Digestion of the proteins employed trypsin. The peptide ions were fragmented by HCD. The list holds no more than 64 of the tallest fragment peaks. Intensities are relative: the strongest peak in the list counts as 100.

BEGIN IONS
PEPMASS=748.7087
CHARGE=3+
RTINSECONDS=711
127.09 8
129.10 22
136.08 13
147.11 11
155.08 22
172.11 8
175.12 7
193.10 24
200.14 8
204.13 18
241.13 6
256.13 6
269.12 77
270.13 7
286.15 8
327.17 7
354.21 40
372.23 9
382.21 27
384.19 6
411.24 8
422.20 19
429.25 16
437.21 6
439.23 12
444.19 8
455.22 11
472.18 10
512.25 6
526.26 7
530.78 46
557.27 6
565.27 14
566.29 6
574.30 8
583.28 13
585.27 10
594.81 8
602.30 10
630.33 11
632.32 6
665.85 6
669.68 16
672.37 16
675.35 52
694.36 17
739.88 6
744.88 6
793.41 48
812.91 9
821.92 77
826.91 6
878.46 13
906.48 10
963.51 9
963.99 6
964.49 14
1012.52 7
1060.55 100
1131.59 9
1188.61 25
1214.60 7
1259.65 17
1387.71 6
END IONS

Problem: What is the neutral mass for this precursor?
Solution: First m/z − 1.00728, then × 3: 2243.104 Da.

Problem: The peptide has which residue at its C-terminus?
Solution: Lysine, K.

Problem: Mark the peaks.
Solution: 1060.55 is y12, 269.12 is int PGN, 821.92 is y20²⁺, 675.35 is y24³⁺, 793.41 is y19²⁺, 530.78 is y12²⁺, 354.21 is y4-H2O, 382.21 is int PGNI, 1188.61 is y14, 193.10 is a2, 155.08 is int PG, 129.10 is y1-H2O, 204.13 is y2, 694.36 is y17²⁺, 1259.65 is y15, 429.25 is y5, 672.37 is y8, 964.49 is y23²⁺+i, 136.08 is immonium Y, 878.46 is y21²⁺, 439.23 is int PGNIG, 455.22 is int PTGAAG, 630.33 is y15²⁺, 147.11 is y1, 602.30 is b6, 906.48 is y10, 472.18 is b5-NH3, 585.27 is b6-NH3, 963.51 is y11, 812.91 is y20-H2O²⁺, 372.23 is y4, 1131.59 is y13, 127.09 is int PG-CO, 594.81 is y14²⁺, 574.30 is a6, 327.17 is int PTGA, 1012.52 is y24²⁺, 963.99 is y23²⁺, 665.85 is y16²⁺, 256.13 is int GPT, 1387.71 is y17, 744.88 is y18²⁺

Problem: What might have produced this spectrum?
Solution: {"GYPGNIGPTGAAGAPGPHGSVGPAGK": 0.99}